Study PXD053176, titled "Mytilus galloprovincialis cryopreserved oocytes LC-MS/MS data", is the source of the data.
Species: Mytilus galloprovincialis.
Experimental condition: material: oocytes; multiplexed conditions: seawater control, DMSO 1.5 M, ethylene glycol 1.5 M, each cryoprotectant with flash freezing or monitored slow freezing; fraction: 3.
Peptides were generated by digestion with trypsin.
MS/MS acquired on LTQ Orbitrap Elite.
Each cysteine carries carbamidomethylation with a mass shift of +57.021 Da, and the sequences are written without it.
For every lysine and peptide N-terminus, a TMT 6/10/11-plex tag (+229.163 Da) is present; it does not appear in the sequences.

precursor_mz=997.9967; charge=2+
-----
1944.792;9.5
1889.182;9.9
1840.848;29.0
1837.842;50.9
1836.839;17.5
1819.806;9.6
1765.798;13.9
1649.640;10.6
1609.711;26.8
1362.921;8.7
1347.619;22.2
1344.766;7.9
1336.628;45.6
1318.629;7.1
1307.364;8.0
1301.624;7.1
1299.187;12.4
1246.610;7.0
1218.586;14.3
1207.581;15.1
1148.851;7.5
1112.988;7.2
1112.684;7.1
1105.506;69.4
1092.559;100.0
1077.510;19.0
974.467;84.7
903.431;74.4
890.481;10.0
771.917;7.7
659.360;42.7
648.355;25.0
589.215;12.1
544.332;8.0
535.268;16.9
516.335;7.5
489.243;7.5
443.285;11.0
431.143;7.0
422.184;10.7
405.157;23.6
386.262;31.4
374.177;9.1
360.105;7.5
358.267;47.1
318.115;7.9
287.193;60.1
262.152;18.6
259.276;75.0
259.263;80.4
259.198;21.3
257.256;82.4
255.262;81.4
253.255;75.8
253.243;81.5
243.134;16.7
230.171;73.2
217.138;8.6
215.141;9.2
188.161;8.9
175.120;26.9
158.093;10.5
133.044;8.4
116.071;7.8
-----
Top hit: GVGTDEDAMIEILCSR (probable, 90%)
PTMs: only the fixed ones
Elemental formula: C79[13C]4H140N21[15N]O30S2
Precursor error: +6.9 ppm
Intensity explained: 54%
Cleavages seen: 15 of 15
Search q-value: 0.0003
Observed mass: 1993.979 Da
Stretches of unproven order: none
Fragment matches: 175.120: y1 +R, 262.152: y2 +S, 422.184: y3 +C, 535.268: y4 +L, 648.355: y5 +I, 890.481: y7 +IE, 1092.559: y9 +AM, 1207.581: y10 +D, 1336.628: y11 +E, 287.193: b1 +G, 386.262: b2 +V, 443.285: b3 +G, 544.332: b4 +T, 659.360: b5 +D, 903.431: b7 +ED, 974.467: b8 +A, 1105.506: b9 +M, 1218.586: b10 +I, 158.093: y1-NH3, 405.157: y3-NH3, 1318.629: y11-H2O, 259.198: a1, 358.267: a2, 516.335: a4, 1077.510: a9, 215.141: IE-CO internal, 243.134: IE internal, 318.115: DAM internal, 360.105: DED internal, 374.177: MIE internal, 431.143: DEDA internal, 133.044: imm(C(cam)), 230.171: tag ion